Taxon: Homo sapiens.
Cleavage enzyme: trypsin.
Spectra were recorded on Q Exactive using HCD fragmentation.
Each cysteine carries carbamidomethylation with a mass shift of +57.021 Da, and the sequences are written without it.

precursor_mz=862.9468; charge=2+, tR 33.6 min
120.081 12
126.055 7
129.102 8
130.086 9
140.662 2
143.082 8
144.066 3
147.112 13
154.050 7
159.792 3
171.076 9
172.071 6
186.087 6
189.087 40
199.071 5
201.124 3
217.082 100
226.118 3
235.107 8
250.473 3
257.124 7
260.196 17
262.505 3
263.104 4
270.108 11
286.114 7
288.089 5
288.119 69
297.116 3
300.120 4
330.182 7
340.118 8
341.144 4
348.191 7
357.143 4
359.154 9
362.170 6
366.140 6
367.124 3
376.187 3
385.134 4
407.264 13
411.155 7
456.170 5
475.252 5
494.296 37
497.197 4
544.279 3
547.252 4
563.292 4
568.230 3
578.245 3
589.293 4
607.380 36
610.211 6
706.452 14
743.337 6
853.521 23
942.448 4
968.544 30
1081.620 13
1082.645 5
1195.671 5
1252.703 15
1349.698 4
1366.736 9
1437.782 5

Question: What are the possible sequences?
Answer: SEAANGNLDFVLSFLK (prob. 99%)

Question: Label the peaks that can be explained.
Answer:
120.08	F immonium
129.10	y1-H2O
130.09	y1-NH3
143.08	internal AA
147.11	y1
172.07	internal NG
186.09	internal AN
189.09	a2
199.07	b2-H2O
201.12	internal LS
217.08	b2
235.11	internal SF
257.12	internal AAN
260.20	y2
263.10	internal DF
270.11	b3-H2O
286.11	internal NGN
288.12	b3
330.18	internal LSF-H2O
341.14	b4-H2O
348.19	internal LSF
359.15	b4
362.17	internal DFV
376.19	internal LDF
407.26	y3
456.17	b5-NH3
475.25	internal LDFV
494.30	y4
607.38	y5
706.45	y6
853.52	y7
968.54	y8
1081.62	y9
1195.67	y10
1252.70	y11
1349.70	y12-NH3
1366.74	y12
1437.78	y13

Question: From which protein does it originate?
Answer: Leucine-rich PPR motif-containing protein, mitochondrial (LRPPRC, P42704), residues 514 to 529.

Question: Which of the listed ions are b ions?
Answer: b2, b3 and b4.

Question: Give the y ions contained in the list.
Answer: y1, y2, y3, y4, y5, y6, y7, y8, y9, y10, y11, y12 and y13.